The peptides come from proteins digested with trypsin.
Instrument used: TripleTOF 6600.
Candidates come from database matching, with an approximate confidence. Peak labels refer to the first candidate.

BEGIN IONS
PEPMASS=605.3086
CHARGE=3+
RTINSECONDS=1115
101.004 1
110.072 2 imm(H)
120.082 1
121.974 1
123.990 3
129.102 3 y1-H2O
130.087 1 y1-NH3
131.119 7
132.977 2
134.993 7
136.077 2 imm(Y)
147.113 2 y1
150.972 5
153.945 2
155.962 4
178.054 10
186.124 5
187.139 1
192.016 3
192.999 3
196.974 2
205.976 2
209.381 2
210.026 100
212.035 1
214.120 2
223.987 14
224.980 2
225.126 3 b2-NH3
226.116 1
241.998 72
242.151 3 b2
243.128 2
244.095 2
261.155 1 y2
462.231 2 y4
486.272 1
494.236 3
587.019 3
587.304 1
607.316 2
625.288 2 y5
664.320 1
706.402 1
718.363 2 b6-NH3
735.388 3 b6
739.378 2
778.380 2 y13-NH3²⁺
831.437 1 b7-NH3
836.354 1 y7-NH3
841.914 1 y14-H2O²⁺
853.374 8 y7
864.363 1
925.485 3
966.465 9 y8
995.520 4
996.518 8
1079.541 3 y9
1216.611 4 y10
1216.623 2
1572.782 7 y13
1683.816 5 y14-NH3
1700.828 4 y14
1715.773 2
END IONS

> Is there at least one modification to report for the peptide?
None to report.

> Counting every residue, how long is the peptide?
15 residues.

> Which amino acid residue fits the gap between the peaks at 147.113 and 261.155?
The difference is 114.042, which corresponds to asparagine (N), residue mass 114.043.

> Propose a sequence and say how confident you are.
1. LQNELHIINNYNSNK | 0.99

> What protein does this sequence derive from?
Cry1518-35 (K9J9Z7), residues 116 to 130.

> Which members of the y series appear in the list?
y1, y2, y4, y5, y7, y8, y9, y10, y13 and y14.

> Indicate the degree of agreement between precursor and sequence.
The theoretical m/z is 605.3112, which gives an error of -4.3 ppm.

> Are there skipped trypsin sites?
No.